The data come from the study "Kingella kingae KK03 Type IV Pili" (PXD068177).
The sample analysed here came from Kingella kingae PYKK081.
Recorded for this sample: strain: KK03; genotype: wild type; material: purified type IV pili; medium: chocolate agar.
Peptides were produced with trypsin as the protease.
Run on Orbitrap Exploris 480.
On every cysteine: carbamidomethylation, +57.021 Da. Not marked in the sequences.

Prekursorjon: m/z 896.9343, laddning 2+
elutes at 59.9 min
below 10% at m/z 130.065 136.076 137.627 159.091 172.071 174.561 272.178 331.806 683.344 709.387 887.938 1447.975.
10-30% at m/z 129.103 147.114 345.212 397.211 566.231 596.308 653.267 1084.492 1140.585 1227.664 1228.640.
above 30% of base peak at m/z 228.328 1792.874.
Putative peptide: ANDQHSFGAGVIAQYSK, probability 0.90
Chemical formula: C78H117N23O26; Calculated monoisotopic mass: 1791.8540 Da; Intensity explained: 60%; Bonds covered: 6 of 16; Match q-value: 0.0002
Peak assignments: 147.114 -> y1 | 397.211 -> y3 | 596.308 -> y5 | 709.387 -> y6 | 1227.664 -> y12 | 566.231 -> b5 | 653.267 -> b6 | 1084.492 -> b11 | 129.103 -> y1-H2O | 887.938 -> precursor-H2O++ | 1792.874 -> precursor | 136.076 -> immonium Y